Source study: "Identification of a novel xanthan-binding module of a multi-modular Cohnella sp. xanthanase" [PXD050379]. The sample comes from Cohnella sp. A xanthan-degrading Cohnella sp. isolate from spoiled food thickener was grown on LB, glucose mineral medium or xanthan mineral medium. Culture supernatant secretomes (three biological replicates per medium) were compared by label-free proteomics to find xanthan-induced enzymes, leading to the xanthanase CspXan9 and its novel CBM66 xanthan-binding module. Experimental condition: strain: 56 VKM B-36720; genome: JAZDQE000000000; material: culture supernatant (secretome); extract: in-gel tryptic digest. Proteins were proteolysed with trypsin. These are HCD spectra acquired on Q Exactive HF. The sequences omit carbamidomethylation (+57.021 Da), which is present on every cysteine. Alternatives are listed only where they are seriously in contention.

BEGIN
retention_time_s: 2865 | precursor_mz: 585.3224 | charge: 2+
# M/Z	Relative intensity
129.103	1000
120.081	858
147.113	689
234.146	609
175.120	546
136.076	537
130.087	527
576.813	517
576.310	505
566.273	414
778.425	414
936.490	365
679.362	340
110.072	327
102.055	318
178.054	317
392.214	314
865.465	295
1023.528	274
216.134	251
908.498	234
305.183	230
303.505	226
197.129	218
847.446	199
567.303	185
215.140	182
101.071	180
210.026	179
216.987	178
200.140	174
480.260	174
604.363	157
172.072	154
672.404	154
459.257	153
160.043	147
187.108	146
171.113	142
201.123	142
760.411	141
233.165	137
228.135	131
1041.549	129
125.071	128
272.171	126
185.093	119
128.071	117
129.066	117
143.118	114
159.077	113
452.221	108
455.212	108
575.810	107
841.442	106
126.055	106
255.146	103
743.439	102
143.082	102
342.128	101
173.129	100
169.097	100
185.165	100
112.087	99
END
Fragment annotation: 147.113: y1 | 234.146: y2 | 305.183: y3 | 392.214: y4 | 604.363: y6 | 566.273: b4 | 679.362: b5 | 778.425: b6 | 865.465: b7 | 936.490: b8 | 1023.528: b9 | 129.103: y1-H2O | 130.087: y1-NH3 | 216.134: y2-H2O | 760.411: b6-H2O | 847.446: b7-H2O | 908.498: a8 | 576.310: precursor-H2O 2+ | 576.813: precursor-NH3 2+ | 159.077: int(SA) | 169.097: int(VS-H2O) | 187.108: int(VS) | 112.087: imm(R-NH3) | 120.081: imm(F)
Top hit: RFFDLVSASK
Certainty: very high, 99%
Close rivals: n/a
Modified residues: none
Calculated mass: 1168.6241 Da
Precursor error: +5.3 ppm
Bonds covered: 6 of 9